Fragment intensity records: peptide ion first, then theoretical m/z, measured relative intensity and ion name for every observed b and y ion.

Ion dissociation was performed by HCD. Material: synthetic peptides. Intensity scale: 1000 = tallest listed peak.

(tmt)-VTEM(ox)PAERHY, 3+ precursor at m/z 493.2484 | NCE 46
182.081 60 <y1>
319.140 260 <y2>
329.239 650 <b1>
386.690 20 <y6++>
430.286 790 <b2>
475.241 100 <y3>
559.329 1000 <b3>
604.284 120 <y4>
675.321 220 <y5>
706.364 40 <b4>
772.374 250 <y6>

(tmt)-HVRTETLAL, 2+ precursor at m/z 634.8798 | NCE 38
132.102 270 <y1>
203.139 340 <y2>
362.227 50 <b4++>
367.229 300 <b1>
426.748 500 <b5++>
466.298 150 <b2>
477.272 700 <b6++>
533.814 1000 <b7++>
569.333 950 <b8++>
803.462 110 <y7>
852.489 70 <b5>
902.531 180 <y8>
953.537 140 <b6>
1066.621 110 <b7>
1137.658 60 <b8>

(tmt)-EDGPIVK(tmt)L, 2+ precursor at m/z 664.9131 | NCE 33
132.102 10 <y1>
359.213 220 <b1>
474.240 1000 <b2>
489.360 230 <y2>
531.261 140 <b3>
588.428 120 <y3>
599.366 440 <b7++>
741.398 150 <b5>
798.565 100 <y5>
840.466 120 <b6>
855.586 680 <y6>
970.613 140 <y7>

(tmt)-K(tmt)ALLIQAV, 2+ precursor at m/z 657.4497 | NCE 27
118.086 20 <y1>
189.123 30 <y2>
317.182 70 <y3>
430.266 10 <y4>
442.820 190 <b4++>
499.362 360 <b5++>
563.392 1000 <b6++>
587.428 20 <b1>
598.910 850 <b7++>
771.549 30 <b3>
884.633 80 <b4>
997.717 120 <b5>
1125.776 10 <b6>

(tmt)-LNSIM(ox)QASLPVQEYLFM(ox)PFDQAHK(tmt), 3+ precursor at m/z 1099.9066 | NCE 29
343.254 33 <b1>
356.719 17 <y4++>
376.276 183 <y1>
414.232 17 <y5++>
457.297 17 <b2>
513.335 200 <y2>
536.293 367 <y7++>
544.329 33 <b3>
584.372 100 <y3>
609.811 100 <y8++>
657.413 167 <b4>
683.345 83 <y9++>
712.430 150 <y4>
739.887 50 <y10++>
804.449 100 <b5>
821.418 50 <y11++>
827.457 117 <y5>
885.940 17 <y12++>
932.507 83 <b6>
949.969 17 <y13++>
974.526 67 <y6>
1003.544 217 <b7>
1048.030 133 <y15++>
1071.578 1000 <y7>
1104.572 33 <y16++>
1203.661 1000 <b9>
1218.614 183 <y8>
1300.713 33 <b10>
1365.682 217 <y9>
1399.782 133 <b11>
1478.766 83 <y10>
1527.840 33 <b12>
1641.830 50 <y11>
1656.883 50 <b13>
1770.872 17 <y12>
1819.946 33 <b14>
1933.030 33 <b15>

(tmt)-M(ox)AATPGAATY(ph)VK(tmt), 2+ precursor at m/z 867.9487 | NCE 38
376.276 1000 <y1>
377.206 270 <b1>
448.243 170 <b2>
475.344 190 <y2>
519.280 250 <b3>
558.289 50 <y8++>
620.328 370 <b4>
718.374 120 <y3>
774.402 80 <b6>
819.422 340 <y4>
845.439 90 <b7>
890.459 190 <y5>
961.496 80 <y6>
1018.517 170 <y7>
1115.570 850 <y8>
1216.618 60 <y9>
1287.655 60 <y10>
1358.692 80 <y11>

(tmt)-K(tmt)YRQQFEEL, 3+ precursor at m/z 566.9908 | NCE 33
132.102 360 <y1>
261.145 80 <y2>
294.218 60 <b1++>
453.800 100 <b3++>
517.829 80 <b4++>
581.858 180 <b5++>
655.393 200 <b6++>
719.914 1000 <b7++>
784.435 1000 <b8++>

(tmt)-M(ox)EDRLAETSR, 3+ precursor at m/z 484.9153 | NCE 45
175.119 1000 <y1>
262.151 200 <y2>
363.199 590 <y3>
377.206 70 <b1>
389.192 20 <b4++>
416.735 500 <y7++>
474.249 370 <y8++>
492.241 420 <y4>
506.248 30 <b2>
538.770 170 <y9++>
545.774 20 <b7++>
563.278 850 <y5>
596.297 20 <b8++>
621.275 30 <b3>
676.362 470 <y6>
1076.533 30 <y9>

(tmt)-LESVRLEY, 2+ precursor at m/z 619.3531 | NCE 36
182.081 309 <y1>
343.254 400 <b1>
407.753 891 <b5++>
464.295 200 <b6++>
472.297 691 <b2>
528.816 746 <b7++>
559.329 1000 <b3>
580.309 109 <y4>
658.397 582 <b4>
679.377 91 <y5>
766.409 618 <y6>
895.452 673 <y7>

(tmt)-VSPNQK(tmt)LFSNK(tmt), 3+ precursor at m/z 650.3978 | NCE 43
329.239 1000 <b1>
376.276 490 <y1>
416.271 700 <b2>
490.319 260 <y2>
556.845 160 <b6++>
577.351 450 <y3>
597.884 50 <y6++>
613.387 60 <b7++>
627.366 180 <b4>
724.419 430 <y4>
755.425 180 <b5>
767.461 130 <y9++>
810.977 120 <y10++>
837.503 300 <y5>

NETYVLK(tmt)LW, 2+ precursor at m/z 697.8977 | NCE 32
205.097 220 <y1>
244.093 510 <b2>
318.181 140 <y2>
345.140 250 <b3>
508.204 80 <b4>
607.272 70 <b5>
675.439 670 <y3>
788.523 1000 <y4>
887.592 670 <y5>
1050.655 580 <y6>
1077.614 180 <b7>
1151.703 420 <y7>